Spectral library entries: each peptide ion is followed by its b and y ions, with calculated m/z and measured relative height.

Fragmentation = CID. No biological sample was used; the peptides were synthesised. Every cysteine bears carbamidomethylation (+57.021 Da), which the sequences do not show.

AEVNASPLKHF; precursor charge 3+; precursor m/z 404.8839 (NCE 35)
<peaks>
m/z 166.086 intensidad 3 <y1>
m/z 201.087 intensidad 18 <b2>
m/z 216.124 intensidad 1 <y3 2+>
m/z 272.666 intensidad 1 <y4 2+>
m/z 300.155 intensidad 2 <b3>
m/z 303.145 intensidad 1 <y2>
m/z 321.192 intensidad 3 <y5 2+>
m/z 364.708 intensidad 2 <y6 2+>
m/z 414.198 intensidad 1 <b4>
m/z 431.240 intensidad 1 <y3>
m/z 457.248 intensidad 16 <y8 2+>
m/z 485.235 intensidad 1 <b5>
m/z 506.782 intensidad 100 <y9 2+>
m/z 524.283 intensidad 1 <b10 2+>
m/z 544.324 intensidad 1 <y4>
m/z 571.304 intensidad 9 <y10 2+>
m/z 572.267 intensidad 1 <b6>
m/z 641.377 intensidad 2 <y5>
m/z 669.320 intensidad 1 <b7>
m/z 728.409 intensidad 1 <y6>
m/z 782.404 intensidad 1 <b8>
m/z 799.446 intensidad 1 <y7>
m/z 910.499 intensidad 1 <b9>
m/z 913.489 intensidad 1 <y8>
</peaks>

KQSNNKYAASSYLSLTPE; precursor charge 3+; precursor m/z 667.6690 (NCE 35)
<peaks>
m/z 245.113 intensidad 12 <y2>
m/z 257.161 intensidad 1 <b2>
m/z 286.643 intensidad 1 <b5 2+>
m/z 344.193 intensidad 1 <b3>
m/z 346.161 intensidad 2 <y3>
m/z 458.236 intensidad 1 <b4>
m/z 459.245 intensidad 1 <y4>
m/z 467.741 intensidad 1 <b8 2+>
m/z 503.259 intensidad 1 <b9 2+>
m/z 546.277 intensidad 1 <y5>
m/z 546.775 intensidad 1 <b10 2+>
m/z 572.279 intensidad 1 <b5>
m/z 659.361 intensidad 1 <y6>
m/z 671.823 intensidad 1 <b12 2+>
m/z 700.374 intensidad 1 <b6>
m/z 715.364 intensidad 1 <y13 2+>
m/z 728.365 intensidad 2 <b13 2+>
m/z 771.881 intensidad 1 <b14 2+>
m/z 772.386 intensidad 1 <y14 2+>
m/z 822.424 intensidad 1 <y7>
m/z 828.423 intensidad 9 <b15 2+>
m/z 829.407 intensidad 1 <y15 2+>
m/z 872.923 intensidad 1 <y16 2+>
m/z 878.947 intensidad 100 <b16 2+>
m/z 909.456 intensidad 1 <y8>
m/z 927.473 intensidad 1 <b17 2+>
m/z 934.474 intensidad 1 <b8>
m/z 996.488 intensidad 1 <y9>
m/z 1005.511 intensidad 1 <b9>
m/z 1067.526 intensidad 1 <y10>
m/z 1092.543 intensidad 1 <b10>
m/z 1138.563 intensidad 1 <y11>
</peaks>

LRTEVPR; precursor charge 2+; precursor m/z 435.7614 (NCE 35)
<peaks>
m/z 175.119 intensidad 20 <y1>
m/z 250.645 intensidad 1 <y4 2+>
m/z 270.192 intensidad 18 <b2>
m/z 272.172 intensidad 25 <y2>
m/z 300.179 intensidad 1 <b5 2+>
m/z 301.169 intensidad 1 <y5 2+>
m/z 348.706 intensidad 2 <b6 2+>
m/z 371.240 intensidad 100 <y3>
m/z 379.219 intensidad 12 <y6 2+>
m/z 500.283 intensidad 87 <y4>
m/z 599.351 intensidad 81 <b5>
m/z 601.330 intensidad 98 <y5>
m/z 696.404 intensidad 12 <b6>
m/z 757.432 intensidad 1 <y6>
</peaks>

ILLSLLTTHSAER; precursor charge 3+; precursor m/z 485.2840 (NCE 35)
<peaks>
m/z 175.119 intensidad 1 <y1>
m/z 227.175 intensidad 9 <b2>
m/z 300.148 intensidad 1 <y5 2+>
m/z 304.162 intensidad 1 <y2>
m/z 340.259 intensidad 1 <b3>
m/z 350.672 intensidad 1 <y6 2+>
m/z 375.199 intensidad 1 <y3>
m/z 401.196 intensidad 2 <y7 2+>
m/z 427.292 intensidad 1 <b4>
m/z 457.738 intensidad 2 <y8 2+>
m/z 462.231 intensidad 1 <y4>
m/z 496.811 intensidad 1 <b9 2+>
m/z 514.280 intensidad 2 <y9 2+>
m/z 540.327 intensidad 1 <b10 2+>
m/z 540.376 intensidad 1 <b5>
m/z 557.796 intensidad 10 <y10 2+>
m/z 575.845 intensidad 1 <b11 2+>
m/z 599.290 intensidad 1 <y5>
m/z 614.338 intensidad 100 <y11 2+>
m/z 653.460 intensidad 1 <b6>
m/z 670.880 intensidad 5 <y12 2+>
m/z 700.337 intensidad 1 <y6>
m/z 754.507 intensidad 1 <b7>
m/z 801.385 intensidad 1 <y7>
m/z 855.555 intensidad 1 <b8>
m/z 914.469 intensidad 1 <y8>
m/z 1027.553 intensidad 1 <y9>
m/z 1150.683 intensidad 1 <b11>
</peaks>

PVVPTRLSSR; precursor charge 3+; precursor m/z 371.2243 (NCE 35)
<peaks>
m/z 175.095 intensidad 2 <y3 2+>
m/z 175.119 intensidad 2 <y1>
m/z 197.128 intensidad 21 <b2>
m/z 262.151 intensidad 1 <y2>
m/z 296.197 intensidad 8 <b3>
m/z 325.703 intensidad 1 <b6 2+>
m/z 349.183 intensidad 1 <y3>
m/z 360.212 intensidad 1 <y6 2+>
m/z 382.245 intensidad 1 <b7 2+>
m/z 393.250 intensidad 1 <b4>
m/z 408.738 intensidad 67 <y7 2+>
m/z 425.761 intensidad 1 <b8 2+>
m/z 458.272 intensidad 100 <y8 2+>
m/z 462.267 intensidad 1 <y4>
m/z 469.277 intensidad 1 <b9 2+>
m/z 494.297 intensidad 1 <b5>
m/z 507.806 intensidad 30 <y9 2+>
</peaks>

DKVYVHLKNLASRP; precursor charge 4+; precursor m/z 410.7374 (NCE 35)
<peaks>
m/z 172.102 intensidad 1 <b3 2+>
m/z 180.106 intensidad 2 <y3 2+>
m/z 215.624 intensidad 1 <y4 2+>
m/z 244.129 intensidad 7 <b2>
m/z 248.134 intensidad 1 <b6 3+>
m/z 262.492 intensidad 2 <y7 3+>
m/z 272.166 intensidad 10 <y5 2+>
m/z 272.172 intensidad 10 <y2>
m/z 285.829 intensidad 1 <b7 3+>
m/z 300.187 intensidad 1 <y8 3+>
m/z 303.168 intensidad 1 <b5 2+>
m/z 329.188 intensidad 1 <y6 2+>
m/z 343.198 intensidad 4 <b3>
m/z 345.873 intensidad 21 <y9 3+>
m/z 359.204 intensidad 100 <y3>
m/z 366.542 intensidad 3 <b9 3+>
m/z 371.698 intensidad 10 <b6 2+>
m/z 378.896 intensidad 7 <y10 3+>
m/z 393.235 intensidad 19 <y7 2+>
m/z 404.236 intensidad 11 <b10 3+>
m/z 427.915 intensidad 19 <b11 3+>
m/z 428.240 intensidad 19 <b7 2+>
m/z 430.241 intensidad 48 <y4>
m/z 433.251 intensidad 12 <y11 3+>
m/z 449.777 intensidad 23 <y8 2+>
m/z 466.273 intensidad 70 <y12 3+>
m/z 492.287 intensidad 9 <b8 2+>
m/z 506.261 intensidad 20 <b4>
m/z 518.307 intensidad 28 <y9 2+>
m/z 543.325 intensidad 6 <y5>
m/z 549.309 intensidad 8 <b9 2+>
m/z 567.841 intensidad 9 <y10 2+>
m/z 605.329 intensidad 9 <b5>
m/z 641.369 intensidad 2 <b11 2+>
m/z 649.372 intensidad 5 <y11 2+>
m/z 657.368 intensidad 4 <y6>
m/z 684.885 intensidad 1 <b12 2+>
m/z 698.907 intensidad 1 <y12 2+>
m/z 742.388 intensidad 1 <b6>
m/z 785.463 intensidad 1 <y7>
m/z 855.472 intensidad 1 <b7>
m/z 898.547 intensidad 1 <y8>
m/z 983.567 intensidad 1 <b8>
</peaks>

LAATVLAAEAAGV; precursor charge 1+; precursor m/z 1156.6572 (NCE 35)
<peaks>
m/z 357.213 intensidad 1 <b4>
m/z 456.282 intensidad 1 <b5>
m/z 517.262 intensidad 1 <y6>
m/z 569.366 intensidad 2 <b6>
m/z 588.299 intensidad 1 <y7>
m/z 640.403 intensidad 8 <b7>
m/z 701.383 intensidad 5 <y8>
m/z 711.440 intensidad 9 <b8>
m/z 800.451 intensidad 2 <y9>
m/z 840.483 intensidad 21 <b9>
m/z 901.499 intensidad 1 <y10>
m/z 911.520 intensidad 61 <b10>
m/z 972.536 intensidad 1 <y11>
m/z 982.557 intensidad 90 <b11>
m/z 1039.578 intensidad 100 <b12>
</peaks>